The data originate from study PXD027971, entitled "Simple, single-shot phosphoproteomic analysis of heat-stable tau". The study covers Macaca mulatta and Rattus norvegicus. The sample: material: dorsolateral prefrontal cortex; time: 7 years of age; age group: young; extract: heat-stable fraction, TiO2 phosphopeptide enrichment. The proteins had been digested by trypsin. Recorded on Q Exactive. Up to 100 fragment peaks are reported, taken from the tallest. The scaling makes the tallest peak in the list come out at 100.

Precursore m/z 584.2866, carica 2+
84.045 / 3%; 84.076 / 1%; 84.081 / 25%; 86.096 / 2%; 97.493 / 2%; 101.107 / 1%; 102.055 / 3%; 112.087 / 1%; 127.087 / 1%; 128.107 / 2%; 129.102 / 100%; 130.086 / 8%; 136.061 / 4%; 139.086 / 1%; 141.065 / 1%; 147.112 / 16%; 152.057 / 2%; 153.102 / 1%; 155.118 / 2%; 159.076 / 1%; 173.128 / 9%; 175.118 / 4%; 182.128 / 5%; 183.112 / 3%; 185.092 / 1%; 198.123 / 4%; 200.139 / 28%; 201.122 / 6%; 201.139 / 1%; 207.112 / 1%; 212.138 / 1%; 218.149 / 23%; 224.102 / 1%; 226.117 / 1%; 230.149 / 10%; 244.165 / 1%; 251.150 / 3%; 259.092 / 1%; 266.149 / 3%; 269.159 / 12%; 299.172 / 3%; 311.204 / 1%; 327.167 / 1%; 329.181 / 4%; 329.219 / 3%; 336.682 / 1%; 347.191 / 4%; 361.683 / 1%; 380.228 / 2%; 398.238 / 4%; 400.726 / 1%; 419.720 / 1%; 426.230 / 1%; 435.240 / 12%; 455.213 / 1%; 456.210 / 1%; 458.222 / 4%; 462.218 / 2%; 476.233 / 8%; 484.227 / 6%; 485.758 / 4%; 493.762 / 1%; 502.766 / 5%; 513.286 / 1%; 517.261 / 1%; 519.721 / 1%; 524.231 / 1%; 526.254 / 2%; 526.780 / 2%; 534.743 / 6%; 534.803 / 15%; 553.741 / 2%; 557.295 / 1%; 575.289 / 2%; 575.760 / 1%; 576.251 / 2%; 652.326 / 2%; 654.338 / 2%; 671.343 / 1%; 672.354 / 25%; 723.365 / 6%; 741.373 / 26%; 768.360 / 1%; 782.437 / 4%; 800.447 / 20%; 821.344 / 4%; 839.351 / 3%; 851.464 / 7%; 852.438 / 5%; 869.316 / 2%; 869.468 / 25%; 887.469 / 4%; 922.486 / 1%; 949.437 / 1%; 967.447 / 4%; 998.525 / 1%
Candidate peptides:
1. VTKS[Phospho]PVEEAK (99%)
PTMs: phosphorylation on S4
Precursor error: +0.2 ppm
Cleavages seen: 7 of 9
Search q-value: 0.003
Measured neutral mass: 1166.559 Da
Fragment annotation:
- y_1, 147.112
- y_2, 218.149
- y_3, 347.191
- y_4, 476.233
- y_6, 672.354
- y_6²⁺, 336.682
- y_7, 839.351
- y_8, 967.447
- y_8²⁺, 484.227
- b_2, 201.122
- b_3, 329.219
- y_1-H2O, 129.102
- y_1-NH3, 130.086
- y_2-H2O, 200.139
- y_3-H2O, 329.181
- y_4-H2O, 458.222
- y_5-H2O, 557.295
- y_6-H2O, 654.338
- y_7-H3PO4, 741.373
- y_7-H2O, 821.344
- y_8-H3PO4, 869.468
- y_8-H2O, 949.437
- y_8-H3PO4²⁺, 435.240
- y_9-H3PO4²⁺, 485.758
- b_2-H2O, 183.112
- b_3-H2O, 311.204
- b_4-H3PO4, 398.238
- b_8-H3PO4, 852.438
- a_2, 173.128
- internal TK-H2O, 212.138
- internal TK, 230.149
- internal EE, 259.092
- internal PVEE, 455.213
- immonium E-H2O, 84.045
- immonium K-NH3, 84.081
- immonium K, 101.107
- immonium E, 102.055
- y_2-H2O 13C, 201.139